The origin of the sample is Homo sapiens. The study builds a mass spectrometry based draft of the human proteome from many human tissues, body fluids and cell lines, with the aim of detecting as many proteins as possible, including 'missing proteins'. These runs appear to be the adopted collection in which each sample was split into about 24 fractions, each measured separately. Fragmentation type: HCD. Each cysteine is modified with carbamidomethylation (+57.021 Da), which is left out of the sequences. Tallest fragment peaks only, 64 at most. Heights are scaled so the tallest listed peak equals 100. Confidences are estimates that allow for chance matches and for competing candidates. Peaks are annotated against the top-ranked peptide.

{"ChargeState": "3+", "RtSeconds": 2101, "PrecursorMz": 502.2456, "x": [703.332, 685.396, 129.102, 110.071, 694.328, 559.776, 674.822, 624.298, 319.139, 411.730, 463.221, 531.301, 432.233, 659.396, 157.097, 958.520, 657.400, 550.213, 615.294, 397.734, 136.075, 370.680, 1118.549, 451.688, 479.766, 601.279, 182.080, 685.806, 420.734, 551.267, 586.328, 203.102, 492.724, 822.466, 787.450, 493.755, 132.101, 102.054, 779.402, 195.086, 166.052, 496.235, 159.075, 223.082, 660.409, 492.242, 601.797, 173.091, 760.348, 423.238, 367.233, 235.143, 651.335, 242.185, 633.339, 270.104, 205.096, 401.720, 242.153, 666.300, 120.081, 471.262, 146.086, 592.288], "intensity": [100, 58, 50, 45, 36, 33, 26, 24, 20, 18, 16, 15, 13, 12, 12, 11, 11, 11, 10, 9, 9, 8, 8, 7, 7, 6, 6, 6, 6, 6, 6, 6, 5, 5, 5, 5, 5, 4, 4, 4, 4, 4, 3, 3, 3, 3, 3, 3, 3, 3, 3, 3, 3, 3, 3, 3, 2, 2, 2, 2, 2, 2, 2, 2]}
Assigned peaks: 205.096 y1, 432.233 y3, 531.301 y4, 659.396 y5, 787.450 y6, 958.520 y8, 479.766 y8^2, 1118.549 y9, 559.776 y9^2, 624.298 y10^2, 674.822 y11^2, 703.332 y12^2, 157.097 b2, 551.267 y9-17^2, 615.294 y10-18^2, 694.328 y12-18^2, 129.102 a2, 159.075 internal GT, 102.054 immonium E
Candidate: VGTECGNQKVRAW [0.90]
Modifications: only the fixed ones; Chemical formula: C63H101N21O20S; Precursor mass error: -6.8 ppm; Share of listed intensity explained: 53%; Cleavages seen: 10 of 12; Stretches of unproven order: G6-N7, R11-A12